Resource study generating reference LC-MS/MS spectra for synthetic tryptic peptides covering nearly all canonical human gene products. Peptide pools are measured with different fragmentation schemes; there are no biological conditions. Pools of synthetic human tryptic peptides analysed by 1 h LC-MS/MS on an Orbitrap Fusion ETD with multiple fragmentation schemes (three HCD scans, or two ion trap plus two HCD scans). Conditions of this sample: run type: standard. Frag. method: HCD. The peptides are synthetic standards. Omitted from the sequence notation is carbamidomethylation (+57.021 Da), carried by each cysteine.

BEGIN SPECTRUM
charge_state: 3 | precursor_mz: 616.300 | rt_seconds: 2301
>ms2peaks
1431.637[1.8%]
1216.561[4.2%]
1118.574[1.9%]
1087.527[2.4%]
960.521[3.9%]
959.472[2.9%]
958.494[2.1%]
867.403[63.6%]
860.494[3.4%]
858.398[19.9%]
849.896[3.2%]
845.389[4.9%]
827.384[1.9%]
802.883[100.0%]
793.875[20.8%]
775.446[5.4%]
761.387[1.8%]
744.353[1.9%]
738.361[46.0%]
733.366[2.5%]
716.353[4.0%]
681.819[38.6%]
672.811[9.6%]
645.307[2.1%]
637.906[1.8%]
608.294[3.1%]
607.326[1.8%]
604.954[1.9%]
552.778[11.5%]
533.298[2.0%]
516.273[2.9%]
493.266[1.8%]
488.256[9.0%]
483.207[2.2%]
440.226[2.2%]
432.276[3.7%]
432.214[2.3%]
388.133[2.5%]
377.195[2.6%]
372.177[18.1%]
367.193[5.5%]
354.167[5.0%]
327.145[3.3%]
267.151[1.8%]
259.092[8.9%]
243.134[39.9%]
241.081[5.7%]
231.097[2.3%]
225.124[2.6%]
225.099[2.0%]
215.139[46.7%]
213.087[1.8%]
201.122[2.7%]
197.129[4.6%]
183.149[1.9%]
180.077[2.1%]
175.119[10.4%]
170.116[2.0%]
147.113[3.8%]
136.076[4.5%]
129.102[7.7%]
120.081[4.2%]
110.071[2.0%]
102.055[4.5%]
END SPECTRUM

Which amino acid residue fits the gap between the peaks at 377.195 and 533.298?
That is a gap of 156.103, so it matches arginine (R) (residue mass 156.101).

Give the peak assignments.
175.119 [y1 +R]; 377.195 [y3 +AM]; 533.298 [y4 +R]; 267.151 [y4²⁺]; 367.193 [y6²⁺ +AE]; 488.256 [y8²⁺ +LE]; 552.778 [y9²⁺ +E]; 681.819 [y11²⁺ +EE]; 738.361 [y12²⁺ +L]; 802.883 [y13²⁺ +E]; 867.403 [y14²⁺ +E]; 243.134 [b2 +IE]; 372.177 [b3 +E]; 516.273 [y4-NH3]; 645.307 [y5-NH3]; 716.353 [y6-NH3]; 845.389 [y7-NH3]; 1087.527 [y9-NH3]; 1216.561 [y10-NH3]; 608.294 [y10-H2O²⁺]; 672.811 [y11-H2O²⁺]; 793.875 [y13-H2O²⁺]; 858.398 [y14-H2O²⁺]; 225.124 [b2-H2O]; 354.167 [b3-H2O]; 215.139 [a2]; 231.097 [EE-CO internal]; 241.081 [EE-H2O internal]; 259.092 [EE internal]; 388.133 [EEE internal]; 102.055 [E immonium]

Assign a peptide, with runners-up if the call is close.
  IEELEEELEAERAMR - almost certain

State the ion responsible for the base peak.
Ion y13²⁺ is the peak at m/z 802.883: the last 13 residues (ELEEELEAERAMR), charge 2+.